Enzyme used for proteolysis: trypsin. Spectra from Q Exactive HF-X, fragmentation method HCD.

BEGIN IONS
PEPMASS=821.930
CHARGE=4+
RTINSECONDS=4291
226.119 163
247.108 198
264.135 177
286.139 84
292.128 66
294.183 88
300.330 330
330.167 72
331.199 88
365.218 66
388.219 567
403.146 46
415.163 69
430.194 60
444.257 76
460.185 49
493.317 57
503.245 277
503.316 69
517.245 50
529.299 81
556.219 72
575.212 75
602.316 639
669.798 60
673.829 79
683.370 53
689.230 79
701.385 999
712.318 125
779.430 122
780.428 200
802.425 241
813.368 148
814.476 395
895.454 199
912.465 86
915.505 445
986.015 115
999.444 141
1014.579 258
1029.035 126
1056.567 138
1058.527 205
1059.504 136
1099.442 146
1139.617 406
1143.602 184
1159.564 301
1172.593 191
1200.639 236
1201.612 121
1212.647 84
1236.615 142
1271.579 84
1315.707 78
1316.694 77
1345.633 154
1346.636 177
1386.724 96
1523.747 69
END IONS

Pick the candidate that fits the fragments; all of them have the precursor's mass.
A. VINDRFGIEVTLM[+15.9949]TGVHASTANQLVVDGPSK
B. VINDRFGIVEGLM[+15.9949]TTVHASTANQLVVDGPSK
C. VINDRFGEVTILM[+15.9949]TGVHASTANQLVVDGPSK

B = VINDRFGIVEGLM[+15.9949]TTVHASTANQLVVDGPSK.

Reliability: 98%
Ion assignments: VEG internal = 286.139, y3 = 331.199, y4 = 388.219, y5 = 503.245, y6 = 602.316, y7-H2O = 683.370, y7 = 701.385, b7 = 802.425, y8 = 814.476, b8 = 915.505, b9 = 1014.579, b19 2+ = 1029.035, y10 = 1056.567, b10 = 1143.602, b11 = 1200.639, y13 = 1315.707, y14 = 1386.724